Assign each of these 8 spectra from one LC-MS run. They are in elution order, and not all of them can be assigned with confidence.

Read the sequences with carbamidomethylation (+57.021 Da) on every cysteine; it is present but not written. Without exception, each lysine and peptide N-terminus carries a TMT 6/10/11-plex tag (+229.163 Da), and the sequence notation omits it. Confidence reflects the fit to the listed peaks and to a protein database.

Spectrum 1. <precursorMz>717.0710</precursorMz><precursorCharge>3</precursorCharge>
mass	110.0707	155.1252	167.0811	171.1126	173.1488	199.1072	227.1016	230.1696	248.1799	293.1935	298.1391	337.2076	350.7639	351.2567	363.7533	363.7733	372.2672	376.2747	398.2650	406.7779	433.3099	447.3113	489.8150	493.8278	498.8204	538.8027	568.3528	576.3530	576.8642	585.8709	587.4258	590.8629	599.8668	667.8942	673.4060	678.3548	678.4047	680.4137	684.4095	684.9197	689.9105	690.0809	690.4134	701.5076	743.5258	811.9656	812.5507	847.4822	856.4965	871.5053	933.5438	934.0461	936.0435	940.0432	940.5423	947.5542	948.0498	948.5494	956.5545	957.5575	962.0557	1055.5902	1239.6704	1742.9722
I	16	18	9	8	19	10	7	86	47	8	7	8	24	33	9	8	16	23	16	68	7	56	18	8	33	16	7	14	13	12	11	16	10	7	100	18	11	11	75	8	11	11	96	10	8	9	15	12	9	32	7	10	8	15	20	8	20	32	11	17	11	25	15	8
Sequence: KRS[+79.9663]PSPSPTPEAK
Confidence: confident, 98%
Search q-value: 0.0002
Peaks accounted for: 171.1126: PT-CO internal | 199.1072: PT internal | 227.1016: PE internal | 230.1696: whole tag | 298.1391: PEA internal | 337.2076: y4++ | 363.7533: b2-NH3++ | 372.2672: b2++ | 376.2747: y1 | 406.7779: b3-H3PO4++ | 447.3113: y2 | 498.8204: b5-H3PO4++ | 538.8027: b5-H2O++ | 576.3530: y3 | 587.4258: b1 | 590.8629: b7-H3PO4++ | 673.4060: y4 | 684.4095: precursor-H3PO4+++ | 689.9105: b9-H3PO4++ | 743.5258: b2 | 812.5507: b3-H3PO4 | 871.5053: y6 | 1055.5902: y8 | 1239.6704: y10

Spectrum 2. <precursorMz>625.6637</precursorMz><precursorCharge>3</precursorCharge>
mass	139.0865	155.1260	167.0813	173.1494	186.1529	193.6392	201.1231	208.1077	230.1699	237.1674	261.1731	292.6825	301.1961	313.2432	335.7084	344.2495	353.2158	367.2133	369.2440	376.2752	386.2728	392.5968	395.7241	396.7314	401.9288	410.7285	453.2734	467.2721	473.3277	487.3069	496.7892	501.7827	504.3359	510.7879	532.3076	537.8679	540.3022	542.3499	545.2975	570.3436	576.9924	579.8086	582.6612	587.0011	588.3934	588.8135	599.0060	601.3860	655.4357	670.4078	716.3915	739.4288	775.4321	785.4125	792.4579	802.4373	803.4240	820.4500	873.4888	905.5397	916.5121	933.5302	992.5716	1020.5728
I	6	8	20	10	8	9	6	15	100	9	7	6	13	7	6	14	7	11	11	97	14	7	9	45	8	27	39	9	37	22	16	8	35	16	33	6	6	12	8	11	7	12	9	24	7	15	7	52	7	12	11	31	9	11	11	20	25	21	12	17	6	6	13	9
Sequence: RYPSSISSS[+79.9663]PQK
Confidence: likely, 70%
Competing matches: RYPSSISS[+79.9663]SPQK (unlikely, 25%)
Peaks accounted for for the first candidate: 193.6392: b1++ | 201.1231: SI internal | 230.1699: whole tag | 292.6825: y3-NH3++ | 301.1961: y3++ | 335.7084: y4-H3PO4++ | 367.2133: b4++ | 376.2752: y1 | 386.2728: b1 | 410.7285: b5++ | 467.2721: b6++ | 487.3069: y2-NH3 | 501.7827: b7-H2O++ | 504.3359: y2 | 510.7879: b7++ | 532.3076: b2-NH3 | 545.2975: b8-H2O++ | 588.8135: b9-H3PO4++ | 601.3860: y3 | 670.4078: y4-H3PO4 | 716.3915: b4-NH3 | 792.4579: a5 | 802.4373: b5-H2O | 803.4240: b5-NH3 | 820.4500: b5 | 905.5397: a6 | 916.5121: b6-NH3 | 933.5302: b6 | 992.5716: a7 | 1020.5728: b7

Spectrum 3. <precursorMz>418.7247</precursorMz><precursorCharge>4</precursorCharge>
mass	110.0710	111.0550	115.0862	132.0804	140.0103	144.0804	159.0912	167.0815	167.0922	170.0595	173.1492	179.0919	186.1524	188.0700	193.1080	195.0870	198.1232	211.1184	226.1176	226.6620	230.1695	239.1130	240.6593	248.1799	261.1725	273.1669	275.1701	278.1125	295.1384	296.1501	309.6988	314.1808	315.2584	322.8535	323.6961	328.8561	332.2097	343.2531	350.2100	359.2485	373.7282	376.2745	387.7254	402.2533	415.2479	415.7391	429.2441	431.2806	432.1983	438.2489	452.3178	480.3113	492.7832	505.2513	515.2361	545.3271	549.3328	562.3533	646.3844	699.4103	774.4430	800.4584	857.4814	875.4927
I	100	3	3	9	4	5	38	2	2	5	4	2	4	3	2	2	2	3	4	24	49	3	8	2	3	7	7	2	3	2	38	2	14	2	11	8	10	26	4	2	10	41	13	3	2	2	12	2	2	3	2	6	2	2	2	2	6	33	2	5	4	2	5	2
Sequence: LHS[+79.9663]PQTHWK
Confidence: confident, 99%
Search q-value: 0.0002
Peaks accounted for: 110.0710: imm H | 159.0912: imm W | 198.1232: PQ-CO internal | 211.1184: TH-CO internal | 226.1176: PQ internal | 230.1695: whole tag | 239.1130: TH internal | 240.6593: b2++ | 273.1669: y2-NH3++ | 275.1701: b3-H3PO4++ | 315.2584: a1 | 323.6961: b4-H3PO4++ | 343.2531: b1 | 350.2100: y3++ | 359.2485: y1-NH3 | 376.2745: y1 | 387.7254: b5-H3PO4++ | 438.2489: b6-H3PO4++ | 452.3178: a2 | 480.3113: b2 | 545.3271: y2-NH3 | 549.3328: b3-H3PO4 | 562.3533: y2 | 646.3844: b4-H3PO4 | 699.4103: y3 | 774.4430: b5-H3PO4 | 800.4584: y4 | 875.4927: b6-H3PO4

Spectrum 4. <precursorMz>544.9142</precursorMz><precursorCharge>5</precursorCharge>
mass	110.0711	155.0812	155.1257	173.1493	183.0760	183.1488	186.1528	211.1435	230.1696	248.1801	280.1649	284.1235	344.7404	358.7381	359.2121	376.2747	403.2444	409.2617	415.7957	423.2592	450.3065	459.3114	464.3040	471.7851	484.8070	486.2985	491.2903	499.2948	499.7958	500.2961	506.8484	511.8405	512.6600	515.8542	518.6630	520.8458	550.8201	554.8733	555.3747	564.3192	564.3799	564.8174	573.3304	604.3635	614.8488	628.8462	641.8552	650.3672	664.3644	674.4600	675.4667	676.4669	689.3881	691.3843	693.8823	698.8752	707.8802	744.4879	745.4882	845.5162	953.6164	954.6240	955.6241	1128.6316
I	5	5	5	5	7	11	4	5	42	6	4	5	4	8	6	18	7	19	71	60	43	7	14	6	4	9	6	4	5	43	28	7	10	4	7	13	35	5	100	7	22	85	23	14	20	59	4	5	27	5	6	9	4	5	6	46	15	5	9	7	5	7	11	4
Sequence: EKEPGEQASVPLS[+79.9663]PKK
Confidence: confident, 99%
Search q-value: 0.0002
Peaks accounted for: 155.0812: PG internal | 183.1488: PL-CO internal | 211.1435: PL internal | 230.1696: whole tag | 284.1235: EPG internal | 358.7381: b2++ | 359.2121: b1 | 376.2747: y1 | 403.2444: y6+++ | 415.7957: y3++ | 423.2592: b3++ | 450.3065: y4-H3PO4++ | 471.7851: b4++ | 491.2903: b5-H2O++ | 499.2948: y4++ | 499.7958: y4++ 13C | 500.2961: b5++ | 506.8484: y5-H3PO4++ | 555.3747: y6-H3PO4++ | 564.8174: b6++ | 604.3635: y6++ | 628.8462: b7++ | 664.3644: b8++ | 698.8752: b9-H2O++ | 707.8802: b9++ | 845.5162: b3 | 1128.6316: b6

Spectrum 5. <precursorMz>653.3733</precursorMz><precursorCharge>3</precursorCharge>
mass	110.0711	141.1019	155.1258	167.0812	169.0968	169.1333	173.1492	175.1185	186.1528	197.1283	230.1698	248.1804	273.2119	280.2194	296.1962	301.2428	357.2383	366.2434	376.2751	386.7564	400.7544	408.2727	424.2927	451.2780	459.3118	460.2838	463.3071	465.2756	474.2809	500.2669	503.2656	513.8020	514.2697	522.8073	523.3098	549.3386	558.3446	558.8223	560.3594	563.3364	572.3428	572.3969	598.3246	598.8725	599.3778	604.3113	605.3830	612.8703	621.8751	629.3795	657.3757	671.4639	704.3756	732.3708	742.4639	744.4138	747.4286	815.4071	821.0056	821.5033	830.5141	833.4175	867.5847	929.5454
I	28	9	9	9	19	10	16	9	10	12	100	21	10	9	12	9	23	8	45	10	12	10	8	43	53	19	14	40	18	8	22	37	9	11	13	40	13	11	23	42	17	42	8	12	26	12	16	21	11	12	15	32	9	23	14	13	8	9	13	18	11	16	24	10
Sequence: GKSS[+79.9663]EPVVIM[+15.9949]K
Confidence: possible, 60%
Competing matches: GKS[+79.9663]SEPVVIM[+15.9949]K (unlikely, 35%)
Peaks accounted for for the first candidate: 230.1698: whole tag | 296.1962: PVV internal | 357.2383: b3-H2O++ | 366.2434: b3++ | 376.2751: y1 | 400.7544: b4-H3PO4++ | 459.3118: y2-CH4SO | 465.2756: b5-H3PO4++ | 513.8020: b6-H3PO4++ | 514.2697: b5++ | 523.3098: y2 | 563.3364: b7-H3PO4++ | 572.3969: y3-CH4SO | 612.8703: b8-H3PO4++ | 671.4639: y4-CH4SO | 867.5847: y6-CH4SO | 929.5454: b5-H3PO4

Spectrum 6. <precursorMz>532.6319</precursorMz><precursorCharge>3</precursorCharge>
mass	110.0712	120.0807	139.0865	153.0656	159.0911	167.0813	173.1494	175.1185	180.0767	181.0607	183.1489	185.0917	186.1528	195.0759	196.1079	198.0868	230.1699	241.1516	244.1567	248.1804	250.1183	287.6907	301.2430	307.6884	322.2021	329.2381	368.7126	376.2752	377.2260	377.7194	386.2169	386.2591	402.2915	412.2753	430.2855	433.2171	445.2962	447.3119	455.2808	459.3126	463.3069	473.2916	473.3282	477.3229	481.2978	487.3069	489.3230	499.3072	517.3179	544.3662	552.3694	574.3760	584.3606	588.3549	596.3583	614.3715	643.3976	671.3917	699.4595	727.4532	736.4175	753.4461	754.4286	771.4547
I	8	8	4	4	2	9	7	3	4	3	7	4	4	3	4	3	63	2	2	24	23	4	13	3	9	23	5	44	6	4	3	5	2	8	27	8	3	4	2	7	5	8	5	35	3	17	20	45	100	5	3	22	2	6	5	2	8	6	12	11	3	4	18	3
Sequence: VTSPLQS[+79.9663]PTK
Confidence: confident, 99%
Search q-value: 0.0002
Peaks accounted for: 167.0813: SP-H2O internal | 185.0917: SP internal | 230.1699: whole tag | 287.6907: y3++ | 301.2430: a1 | 322.2021: y4-H3PO4++ | 329.2381: b1 | 376.2752: y1 | 402.2915: a2 | 412.2753: b2-H2O | 430.2855: b2 | 459.3126: y2-H2O | 477.3229: y2 | 489.3230: a3 | 499.3072: b3-H2O | 517.3179: b3 | 574.3760: y3 | 596.3583: b4-H2O | 614.3715: b4 | 643.3976: y4-H3PO4 | 699.4595: a5 | 727.4532: b5 | 771.4547: y5-H3PO4

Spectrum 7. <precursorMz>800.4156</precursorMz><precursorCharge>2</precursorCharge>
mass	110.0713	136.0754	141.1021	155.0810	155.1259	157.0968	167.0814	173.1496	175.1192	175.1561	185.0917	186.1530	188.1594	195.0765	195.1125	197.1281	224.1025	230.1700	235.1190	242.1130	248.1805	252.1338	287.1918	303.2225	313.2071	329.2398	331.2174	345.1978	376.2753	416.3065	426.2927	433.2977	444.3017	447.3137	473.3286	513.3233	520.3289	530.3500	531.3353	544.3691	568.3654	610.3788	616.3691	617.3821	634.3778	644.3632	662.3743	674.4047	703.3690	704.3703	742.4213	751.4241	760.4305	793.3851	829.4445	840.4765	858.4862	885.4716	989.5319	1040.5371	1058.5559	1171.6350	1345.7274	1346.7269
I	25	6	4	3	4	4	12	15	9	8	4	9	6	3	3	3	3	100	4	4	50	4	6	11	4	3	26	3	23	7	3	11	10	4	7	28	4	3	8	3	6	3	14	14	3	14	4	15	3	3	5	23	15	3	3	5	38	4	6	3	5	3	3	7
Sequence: TLS[+79.9663]MPSGPSGK
Confidence: probable, 95%
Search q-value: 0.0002
Peaks accounted for: 224.1025: PSG-H2O internal | 230.1700: whole tag | 242.1130: PSG internal | 303.2225: a1 | 331.2174: b1 | 376.2753: y1 | 416.3065: a2 | 426.2927: b2-H2O | 433.2977: y2 | 444.3017: b2 | 513.3233: b3-H3PO4 | 520.3289: y3 | 617.3821: y4 | 644.3632: b4-H3PO4 | 674.4047: y5 | 751.4241: precursor-H3PO4++ | 840.4765: y7-H2O | 858.4862: y7 | 885.4716: b7-H3PO4 | 989.5319: y8 | 1058.5559: y9-H3PO4 | 1171.6350: y10-H3PO4

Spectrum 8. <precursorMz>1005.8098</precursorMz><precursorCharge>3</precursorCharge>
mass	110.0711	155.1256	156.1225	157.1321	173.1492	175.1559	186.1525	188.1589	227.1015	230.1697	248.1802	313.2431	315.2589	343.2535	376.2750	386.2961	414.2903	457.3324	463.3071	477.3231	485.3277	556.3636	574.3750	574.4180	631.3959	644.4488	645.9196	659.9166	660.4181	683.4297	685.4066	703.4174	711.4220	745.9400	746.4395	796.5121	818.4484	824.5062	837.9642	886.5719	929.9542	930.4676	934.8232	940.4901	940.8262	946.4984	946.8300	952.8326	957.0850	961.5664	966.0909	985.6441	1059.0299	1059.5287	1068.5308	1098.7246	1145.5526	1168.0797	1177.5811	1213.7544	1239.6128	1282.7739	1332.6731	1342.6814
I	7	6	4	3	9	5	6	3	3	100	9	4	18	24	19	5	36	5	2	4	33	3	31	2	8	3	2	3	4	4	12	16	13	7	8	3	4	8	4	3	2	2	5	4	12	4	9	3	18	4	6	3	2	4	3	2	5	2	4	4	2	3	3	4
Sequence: IAAPELHKGDS[+79.9663]DS[+79.9663]EEDEPTK
Confidence: confident, 99%
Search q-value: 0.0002
Peaks accounted for: 110.0711: imm H | 227.1015: PE internal | 230.1697: whole tag | 315.2589: a1 | 343.2535: b1 | 376.2750: y1 | 386.2961: a2 | 414.2903: b2 | 457.3324: a3 | 477.3231: y2 | 485.3277: b3 | 556.3636: y3-H2O | 574.3750: y3 | 659.9166: b8++ | 660.4181: b8++ 13C | 683.4297: a5 | 685.4066: y4-H2O | 703.4174: y4 | 711.4220: b5 | 745.9400: b10++ | 746.4395: b10++ 13C | 796.5121: a6 | 818.4484: y5 | 824.5062: b6 | 837.9642: b12-H3PO4++ | 930.4676: y6-NH3 | 961.5664: b7 | 1145.5526: y8-H3PO4

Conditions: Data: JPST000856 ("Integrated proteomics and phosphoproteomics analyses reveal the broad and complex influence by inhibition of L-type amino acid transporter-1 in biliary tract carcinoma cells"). Sample species: Homo sapiens. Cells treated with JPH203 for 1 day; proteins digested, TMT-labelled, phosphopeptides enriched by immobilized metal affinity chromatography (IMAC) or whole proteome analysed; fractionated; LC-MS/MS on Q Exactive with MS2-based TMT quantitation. Conditions of this sample: strain: HuCCT1; material: biliary tract cancer cells; extract: IMAC phosphopeptide enrichment. The proteins had been digested by trypsin. Spectra from Q Exactive.